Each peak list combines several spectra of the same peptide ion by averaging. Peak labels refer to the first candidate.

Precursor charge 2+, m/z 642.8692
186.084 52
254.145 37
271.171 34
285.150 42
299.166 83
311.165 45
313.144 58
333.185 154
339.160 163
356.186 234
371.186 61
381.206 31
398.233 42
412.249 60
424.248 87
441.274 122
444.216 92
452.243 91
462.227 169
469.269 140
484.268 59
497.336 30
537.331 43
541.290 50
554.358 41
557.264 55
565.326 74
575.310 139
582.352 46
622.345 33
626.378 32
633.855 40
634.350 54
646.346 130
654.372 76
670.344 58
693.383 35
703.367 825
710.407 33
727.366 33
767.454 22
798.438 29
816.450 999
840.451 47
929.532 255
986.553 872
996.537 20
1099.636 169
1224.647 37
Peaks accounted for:
m/z 333.185: y2 +WK
m/z 462.227: y3 +E
m/z 575.310: y4 +I
m/z 646.346: y5 +A
m/z 703.367: y6 +G
m/z 816.450: y7 +L
m/z 929.532: y8 +I
m/z 986.553: y9 +G
m/z 1099.636: y10 +I
m/z 186.084: b2 +AN
m/z 299.166: b3 +I
m/z 356.186: b4 +G
m/z 469.269: b5 +I
m/z 582.352: b6 +L
m/z 710.407: b8 +GA
m/z 444.216: y3-H2O
m/z 798.438: y7-H2O
m/z 339.160: b4-NH3
m/z 452.243: b5-NH3
m/z 565.326: b6-NH3
m/z 622.345: b7-NH3
m/z 693.383: b8-NH3
m/z 271.171: a3
m/z 441.274: a5
m/z 554.358: a6
m/z 633.855: precursor-H2O^2
m/z 634.350: precursor-NH3^2
m/z 285.150: internal NIG
m/z 371.186: internal GAIE
m/z 398.233: internal NIGI
Suggested sequence: ANIGILGAIEWK
Conf.: very high
Could also be: none
Elemental formula: C60H97N15O16
Monoisotopic mass: 1283.7238 Da
Explained intensity: 86%
Source protein: ATP synthase subunit b, chloroplastic (atpF, P48186)
Taxon: Zea mays
Stretches of unproven order: A1-N2, W11-K12

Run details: The biological material was derived from Zea mays. Fragmentation: CID.